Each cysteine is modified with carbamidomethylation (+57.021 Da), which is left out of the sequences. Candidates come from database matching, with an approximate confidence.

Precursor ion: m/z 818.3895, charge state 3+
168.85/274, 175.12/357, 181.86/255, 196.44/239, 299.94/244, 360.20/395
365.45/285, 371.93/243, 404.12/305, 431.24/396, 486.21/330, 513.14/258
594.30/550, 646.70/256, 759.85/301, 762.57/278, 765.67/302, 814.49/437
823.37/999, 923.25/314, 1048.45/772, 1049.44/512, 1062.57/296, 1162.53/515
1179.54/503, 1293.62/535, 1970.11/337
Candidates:
1) FSNHASFQEILNELNDYAGQR (fairly confident, 90%)
Mods: none | Chemical formula: C107H157N31O36 | Mass error: +2.4 ppm | Observed mass: 2452.147 Da | Order not fixed by the main ion series: F1-H4, A5-E9, N12-L14, N15-D16, G19-Q20
Annotation:
ion	m/z
y_7	823.37
b_9	1048.45
y_5	594.30
y_10-NH3	1162.53
y_10	1179.54
y_4	431.24
y_3	360.20
y_1	175.12
b_4	486.21

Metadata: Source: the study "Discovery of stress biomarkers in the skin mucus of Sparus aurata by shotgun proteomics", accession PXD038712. The biological material was derived from Sparus aurata. The sample: material: skin mucus; treatment: hypoxia. Proteins were digested with trypsin. The mass spectrometer was Q Exactive.